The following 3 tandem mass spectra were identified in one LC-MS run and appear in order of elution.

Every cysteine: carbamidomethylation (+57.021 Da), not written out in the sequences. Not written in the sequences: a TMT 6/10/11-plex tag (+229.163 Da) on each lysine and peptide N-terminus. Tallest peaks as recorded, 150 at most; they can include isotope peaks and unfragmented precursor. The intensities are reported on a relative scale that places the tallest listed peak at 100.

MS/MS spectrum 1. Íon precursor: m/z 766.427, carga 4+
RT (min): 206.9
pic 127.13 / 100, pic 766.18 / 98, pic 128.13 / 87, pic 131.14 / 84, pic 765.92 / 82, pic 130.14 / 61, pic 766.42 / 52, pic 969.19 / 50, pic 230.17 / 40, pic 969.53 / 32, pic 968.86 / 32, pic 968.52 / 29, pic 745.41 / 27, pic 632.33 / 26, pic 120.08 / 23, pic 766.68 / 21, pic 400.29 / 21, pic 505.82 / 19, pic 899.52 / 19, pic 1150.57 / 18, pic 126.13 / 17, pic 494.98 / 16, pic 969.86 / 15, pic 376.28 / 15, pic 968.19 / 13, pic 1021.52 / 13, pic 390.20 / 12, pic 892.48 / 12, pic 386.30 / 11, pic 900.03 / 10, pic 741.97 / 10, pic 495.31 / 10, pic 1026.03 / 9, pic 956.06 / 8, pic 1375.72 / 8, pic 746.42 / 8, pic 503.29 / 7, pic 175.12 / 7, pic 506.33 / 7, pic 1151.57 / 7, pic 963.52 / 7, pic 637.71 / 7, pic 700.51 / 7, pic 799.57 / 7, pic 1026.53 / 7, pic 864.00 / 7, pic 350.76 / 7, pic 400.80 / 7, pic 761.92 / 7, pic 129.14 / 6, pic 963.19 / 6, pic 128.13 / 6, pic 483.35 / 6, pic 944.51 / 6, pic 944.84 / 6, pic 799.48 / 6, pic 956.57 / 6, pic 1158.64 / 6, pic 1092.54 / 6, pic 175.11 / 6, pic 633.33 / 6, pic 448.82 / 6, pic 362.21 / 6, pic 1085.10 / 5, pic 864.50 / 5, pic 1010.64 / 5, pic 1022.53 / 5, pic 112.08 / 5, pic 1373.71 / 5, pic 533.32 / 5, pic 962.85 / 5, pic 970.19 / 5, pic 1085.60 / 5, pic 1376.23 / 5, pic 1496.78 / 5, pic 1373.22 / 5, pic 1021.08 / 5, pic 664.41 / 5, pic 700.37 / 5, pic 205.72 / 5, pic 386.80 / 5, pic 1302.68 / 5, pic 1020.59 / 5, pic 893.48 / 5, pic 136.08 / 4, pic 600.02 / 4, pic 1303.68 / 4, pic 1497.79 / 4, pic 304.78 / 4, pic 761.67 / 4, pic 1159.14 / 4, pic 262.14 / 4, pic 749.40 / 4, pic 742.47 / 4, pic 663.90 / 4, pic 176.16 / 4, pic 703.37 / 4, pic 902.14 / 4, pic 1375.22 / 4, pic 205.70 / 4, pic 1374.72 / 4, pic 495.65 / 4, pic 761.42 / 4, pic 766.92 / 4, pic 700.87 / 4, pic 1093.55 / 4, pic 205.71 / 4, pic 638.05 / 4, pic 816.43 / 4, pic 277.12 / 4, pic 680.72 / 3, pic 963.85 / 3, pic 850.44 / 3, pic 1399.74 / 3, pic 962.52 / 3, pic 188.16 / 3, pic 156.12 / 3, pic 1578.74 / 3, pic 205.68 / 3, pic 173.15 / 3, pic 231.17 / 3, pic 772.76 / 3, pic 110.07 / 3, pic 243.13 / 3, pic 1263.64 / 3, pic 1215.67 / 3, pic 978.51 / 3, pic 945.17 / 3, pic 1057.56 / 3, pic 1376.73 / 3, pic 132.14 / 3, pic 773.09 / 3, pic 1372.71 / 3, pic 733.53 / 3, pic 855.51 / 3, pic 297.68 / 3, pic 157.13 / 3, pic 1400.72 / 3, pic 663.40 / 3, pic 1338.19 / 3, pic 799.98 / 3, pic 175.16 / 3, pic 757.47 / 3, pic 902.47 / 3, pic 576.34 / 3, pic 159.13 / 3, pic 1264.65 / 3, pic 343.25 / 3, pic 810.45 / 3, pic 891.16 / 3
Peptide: CIELFEEIAEDKDNYKK with an M+2 precursor
Match confidence: 0.99
Modified residues: only the fixed ones | Intensity explained: 69% | Precursor neutral mass: 3061.679 Da (M+2 peak)
Interpreted peaks: 376.28: y(1); 733.53: y(2); 1010.64: y(4); 505.82: y(4)²⁺; 741.97: y(6)²⁺; 494.98: y(6)³⁺; 799.48: y(7)²⁺; 533.32: y(7)³⁺; 864.00: y(8)²⁺; 576.34: y(8)³⁺; 899.52: y(9)²⁺; 600.02: y(9)³⁺; 956.06: y(10)²⁺; 637.71: y(10)³⁺; 1020.59: y(11)²⁺; 680.72: y(11)³⁺; 1085.10: y(12)²⁺; 1158.64: y(13)²⁺; 772.76: y(13)³⁺; 810.45: y(14)³⁺; 891.16: y(16)³⁺; 390.20: b(1); 503.29: b(2); 632.33: b(3); 745.41: b(4); 892.48: b(5); 1021.52: b(6); 1150.57: b(7); 1263.64: b(8); 1578.74: b(11); 1026.03: b(13)²⁺; 362.21: a(1); 761.42: prec-H2O⁴⁺; 761.67: prec-NH3⁴⁺; 765.92: prec⁴⁺; 243.13: internal-IE; 277.12: internal-FE; 120.08: immonium F; 136.08: immonium Y; 230.17: intact tag; 126.13: reporter ion; 127.13: reporter ion; 128.13: reporter ion; 128.13: reporter ion; 129.14: reporter ion; 130.14: reporter ion; 131.14: reporter ion; 132.14: reporter ion M+1; 231.17: intact tag M+1; 495.31: y(6)³⁺ M+1; 495.65: y(6)³⁺ M+2; 506.33: y(4)²⁺ M+1; 633.33: b(3) M+1; 638.05: y(10)³⁺ M+1; 742.47: y(6)²⁺ M+1; 746.42: b(4) M+1; 761.92: prec-NH3⁴⁺ M+1; 766.18: prec⁴⁺ M+1; 766.42: prec⁴⁺ M+2; 766.68: prec⁴⁺ M+3; 773.09: y(13)³⁺ M+1; 799.98: y(7)²⁺ M+1; 893.48: b(5) M+1; 900.03: y(9)²⁺ M+1; 956.57: y(10)²⁺ M+1; 1021.08: y(11)²⁺ M+1; 1022.53: b(6) M+1; 1026.53: b(13)²⁺ M+1; 1085.60: y(12)²⁺ M+1; 1151.57: b(7) M+1; 1159.14: y(13)²⁺ M+1; 1264.65: b(8) M+1

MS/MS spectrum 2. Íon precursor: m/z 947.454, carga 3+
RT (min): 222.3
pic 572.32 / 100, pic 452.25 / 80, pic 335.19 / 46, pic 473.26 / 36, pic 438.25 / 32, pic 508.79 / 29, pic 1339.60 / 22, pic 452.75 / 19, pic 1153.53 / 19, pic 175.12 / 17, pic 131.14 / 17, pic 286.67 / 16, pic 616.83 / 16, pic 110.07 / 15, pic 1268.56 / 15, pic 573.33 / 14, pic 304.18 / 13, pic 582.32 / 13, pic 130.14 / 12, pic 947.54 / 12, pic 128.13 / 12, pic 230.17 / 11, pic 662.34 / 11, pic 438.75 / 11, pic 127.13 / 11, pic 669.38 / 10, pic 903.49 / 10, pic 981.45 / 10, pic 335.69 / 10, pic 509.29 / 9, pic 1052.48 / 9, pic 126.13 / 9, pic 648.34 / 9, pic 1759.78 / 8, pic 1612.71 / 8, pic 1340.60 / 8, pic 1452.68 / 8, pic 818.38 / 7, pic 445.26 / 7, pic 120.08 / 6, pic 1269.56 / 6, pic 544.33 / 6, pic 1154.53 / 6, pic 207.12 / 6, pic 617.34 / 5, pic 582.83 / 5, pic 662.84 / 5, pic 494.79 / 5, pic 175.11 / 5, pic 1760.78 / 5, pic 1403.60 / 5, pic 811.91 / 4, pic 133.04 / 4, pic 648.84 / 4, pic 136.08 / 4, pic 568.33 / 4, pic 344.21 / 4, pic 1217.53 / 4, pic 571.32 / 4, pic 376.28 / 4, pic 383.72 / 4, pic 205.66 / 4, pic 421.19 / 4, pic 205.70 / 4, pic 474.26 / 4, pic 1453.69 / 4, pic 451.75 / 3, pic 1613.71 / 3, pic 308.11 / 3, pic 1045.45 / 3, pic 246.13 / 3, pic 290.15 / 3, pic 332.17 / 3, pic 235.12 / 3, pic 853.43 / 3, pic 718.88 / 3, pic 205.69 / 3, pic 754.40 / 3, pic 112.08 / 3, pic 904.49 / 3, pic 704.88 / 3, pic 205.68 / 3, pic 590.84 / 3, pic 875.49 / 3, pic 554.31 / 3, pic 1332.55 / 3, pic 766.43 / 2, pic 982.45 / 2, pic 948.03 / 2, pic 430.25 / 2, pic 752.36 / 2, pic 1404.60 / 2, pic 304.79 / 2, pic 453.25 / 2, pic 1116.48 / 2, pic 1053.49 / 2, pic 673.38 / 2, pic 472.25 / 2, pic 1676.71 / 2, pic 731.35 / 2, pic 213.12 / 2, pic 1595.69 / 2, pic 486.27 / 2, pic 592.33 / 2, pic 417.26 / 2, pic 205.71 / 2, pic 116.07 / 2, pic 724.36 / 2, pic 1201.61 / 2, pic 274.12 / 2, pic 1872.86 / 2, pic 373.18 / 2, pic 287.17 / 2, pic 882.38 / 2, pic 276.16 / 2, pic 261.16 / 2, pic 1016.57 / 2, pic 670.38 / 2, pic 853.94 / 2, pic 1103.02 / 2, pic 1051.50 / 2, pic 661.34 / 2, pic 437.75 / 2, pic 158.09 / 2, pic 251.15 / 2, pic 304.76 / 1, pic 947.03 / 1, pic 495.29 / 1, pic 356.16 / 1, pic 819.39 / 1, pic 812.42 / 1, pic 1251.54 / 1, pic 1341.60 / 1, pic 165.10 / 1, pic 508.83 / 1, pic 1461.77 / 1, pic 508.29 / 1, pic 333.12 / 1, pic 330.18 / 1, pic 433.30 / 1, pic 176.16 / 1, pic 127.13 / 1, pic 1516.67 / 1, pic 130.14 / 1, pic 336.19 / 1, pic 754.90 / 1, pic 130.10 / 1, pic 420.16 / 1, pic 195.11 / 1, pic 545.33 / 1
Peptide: NEVPPHLFCIADTAYSNM(ox)LMDR with an M+1 precursor
Match confidence: 0.95
Modified residues: oxidation on M18 | Intensity explained: 72% | Precursor neutral mass: 2839.340 Da (M+1 peak)
Interpreted peaks: 175.12: y(1); 290.15: y(2); 421.19: y(3); 882.38: y(7); 1045.45: y(8); 1116.48: y(9); 1217.53: y(10); 1332.55: y(11); 1403.60: y(12); 1516.67: y(13); 1676.71: y(14); 344.21: b(1); 473.26: b(2); 572.32: b(3); 669.38: b(4); 766.43: b(5); 903.49: b(6); 452.25: b(6)²⁺; 1016.57: b(7); 508.79: b(7)²⁺; 582.32: b(8)²⁺; 662.34: b(9)²⁺; 718.88: b(10)²⁺; 754.40: b(11)²⁺; 811.91: b(12)²⁺; 158.09: y(1)-NH3; 731.35: y(6)-CH4SO; 818.38: y(7)-CH4SO; 981.45: y(8)-CH4SO; 1052.48: y(9)-CH4SO; 1153.53: y(10)-CH4SO; 1268.56: y(11)-CH4SO; 1339.60: y(12)-CH4SO; 1452.68: y(13)-CH4SO; 1612.71: y(14)-CH4SO; 1759.78: y(15)-CH4SO; 1872.86: y(16)-CH4SO; 554.31: b(3)-H2O; 853.43: b(13)-H2O²⁺; 445.26: a(2); 544.33: a(3); 875.49: a(6); 195.11: internal-PP; 207.12: internal-PH-CO; 235.12: internal-PH; 246.13: internal-CI-CO; 251.15: internal-HL; 261.16: internal-LF; 274.12: internal-CI; 308.11: internal-FC; 332.17: internal-PPH; 592.33: internal-PPHLF; 752.36: internal-PPHLFC; 110.07: immonium H; 120.08: immonium F; 133.04: immonium C(cam); 136.08: immonium Y; 230.17: intact tag; 126.13: reporter ion; 127.13: reporter ion; 127.13: reporter ion; 128.13: reporter ion; 130.14: reporter ion; 130.14: reporter ion; 131.14: reporter ion; 452.75: b(6)²⁺ M+1; 453.25: b(6)²⁺ M+2; 474.26: b(2) M+1; 509.29: b(7)²⁺ M+1; 545.33: a(3) M+1; 573.33: b(3) M+1; 582.83: b(8)²⁺ M+1; 662.84: b(9)²⁺ M+1; 670.38: b(4) M+1; 754.90: b(11)²⁺ M+1; 812.42: b(12)²⁺ M+1; 819.39: y(7)-CH4SO M+1; 853.94: b(13)-H2O²⁺ M+1; 904.49: b(6) M+1; 982.45: y(8)-CH4SO M+1; 1053.49: y(9)-CH4SO M+1; 1154.53: y(10)-CH4SO M+1; 1269.56: y(11)-CH4SO M+1; 1340.60: y(12)-CH4SO M+1; 1341.60: y(12)-CH4SO M+2; 1404.60: y(12) M+1; 1453.69: y(13)-CH4SO M+1; 1613.71: y(14)-CH4SO M+1; 1760.78: y(15)-CH4SO M+1

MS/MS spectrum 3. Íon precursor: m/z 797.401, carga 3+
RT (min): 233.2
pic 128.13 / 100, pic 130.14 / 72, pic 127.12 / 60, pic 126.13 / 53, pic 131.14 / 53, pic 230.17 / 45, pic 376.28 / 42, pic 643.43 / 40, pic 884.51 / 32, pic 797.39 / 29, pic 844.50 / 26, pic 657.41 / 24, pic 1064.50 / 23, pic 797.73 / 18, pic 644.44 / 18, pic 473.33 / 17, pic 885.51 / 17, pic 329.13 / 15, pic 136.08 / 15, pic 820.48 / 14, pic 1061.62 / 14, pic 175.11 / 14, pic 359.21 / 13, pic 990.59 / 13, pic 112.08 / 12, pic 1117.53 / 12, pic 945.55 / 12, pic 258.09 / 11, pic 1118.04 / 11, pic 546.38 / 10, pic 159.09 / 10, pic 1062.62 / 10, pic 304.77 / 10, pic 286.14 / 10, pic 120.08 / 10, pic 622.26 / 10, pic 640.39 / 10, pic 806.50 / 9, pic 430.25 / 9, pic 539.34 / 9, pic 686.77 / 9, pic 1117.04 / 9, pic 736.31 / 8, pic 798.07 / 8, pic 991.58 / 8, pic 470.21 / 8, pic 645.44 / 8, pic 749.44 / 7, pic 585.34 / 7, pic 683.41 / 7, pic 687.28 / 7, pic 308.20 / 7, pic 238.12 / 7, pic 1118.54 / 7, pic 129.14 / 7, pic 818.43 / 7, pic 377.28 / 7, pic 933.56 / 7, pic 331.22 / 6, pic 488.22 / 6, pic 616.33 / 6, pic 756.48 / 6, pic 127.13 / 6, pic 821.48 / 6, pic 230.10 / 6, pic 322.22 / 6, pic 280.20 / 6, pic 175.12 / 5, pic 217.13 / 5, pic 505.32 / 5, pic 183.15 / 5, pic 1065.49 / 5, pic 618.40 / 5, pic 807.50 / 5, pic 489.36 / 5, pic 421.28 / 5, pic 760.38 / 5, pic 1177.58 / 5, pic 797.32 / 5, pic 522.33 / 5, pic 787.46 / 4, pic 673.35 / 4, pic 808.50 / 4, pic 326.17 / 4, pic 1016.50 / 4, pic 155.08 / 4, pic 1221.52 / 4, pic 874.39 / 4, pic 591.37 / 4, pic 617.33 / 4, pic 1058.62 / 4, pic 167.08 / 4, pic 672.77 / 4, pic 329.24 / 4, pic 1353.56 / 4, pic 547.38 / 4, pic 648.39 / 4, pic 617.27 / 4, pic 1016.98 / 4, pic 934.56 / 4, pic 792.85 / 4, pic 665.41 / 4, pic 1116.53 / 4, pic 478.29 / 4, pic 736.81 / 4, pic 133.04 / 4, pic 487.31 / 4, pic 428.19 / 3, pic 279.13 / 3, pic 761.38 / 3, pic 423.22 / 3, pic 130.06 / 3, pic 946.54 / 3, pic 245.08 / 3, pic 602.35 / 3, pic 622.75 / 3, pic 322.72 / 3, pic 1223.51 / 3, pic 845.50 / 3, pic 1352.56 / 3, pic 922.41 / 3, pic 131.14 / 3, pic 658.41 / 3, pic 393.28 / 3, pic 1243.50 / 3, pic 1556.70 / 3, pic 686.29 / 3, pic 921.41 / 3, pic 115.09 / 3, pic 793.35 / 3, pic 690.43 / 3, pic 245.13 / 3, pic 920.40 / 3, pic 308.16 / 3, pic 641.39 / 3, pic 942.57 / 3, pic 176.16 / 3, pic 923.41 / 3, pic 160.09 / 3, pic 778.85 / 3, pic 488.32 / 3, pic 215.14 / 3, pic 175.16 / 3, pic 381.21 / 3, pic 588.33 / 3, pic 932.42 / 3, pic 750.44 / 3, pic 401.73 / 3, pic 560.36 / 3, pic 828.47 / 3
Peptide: EAWGSCWDEVIYPGIK and a sodium ion in place of a proton (+21.982 Da), position not fixed by the fragments
Match confidence: 0.90
Precursor neutral mass: 2389.181 Da
Interpreted peaks: 376.28: y(1); 489.36: y(2); 546.38: y(3); 643.43: y(4); 322.22: y(4)²⁺; 806.50: y(5); 1016.50: y(15)²⁺; 359.21: b(1); 430.25: b(2); 616.33: b(3); 673.35: b(4); 760.38: b(5); 920.40: b(6); 1243.50: b(8); 331.22: a(1); 588.33: a(3); 133.04: immonium C(cam); 136.08: immonium Y; 159.09: immonium W; 230.17: intact tag; 126.13: reporter ion; 127.12: reporter ion; 127.13: reporter ion; 128.13: reporter ion; 129.14: reporter ion; 130.14: reporter ion; 131.14: reporter ion; 131.14: reporter ion; 160.09: immonium W M+1; 322.72: y(4)²⁺ M+1; 377.28: y(1) M+1; 547.38: y(3) M+1; 617.33: b(3) M+1; 644.44: y(4) M+1; 645.44: y(4) M+2; 761.38: b(5) M+1; 807.50: y(5) M+1; 808.50: y(5) M+2; 921.41: b(6) M+1; 922.41: b(6) M+2; 923.41: b(6) M+3

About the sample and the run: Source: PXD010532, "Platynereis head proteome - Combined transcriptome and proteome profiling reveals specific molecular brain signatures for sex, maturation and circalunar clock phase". The sample is from Platynereis dumerilii. The study profiles head proteomes of the marine annelid Platynereis dumerilii across sex, sexual maturation stage (immature, premature, mature) and circalunar phase (new moon versus free-running full moon), alongside transcriptomes from the same samples. A second TMT set compared immature animals at new moon and free-running full moon to confirm the strong lunar regulation of proteins. The sample: material: head; time: immature; mixed in run: new moon and free-running full moon, immature heads. The protease here was trypsin. Spectra were acquired by HCD fragmentation; the instrument was Q Exactive.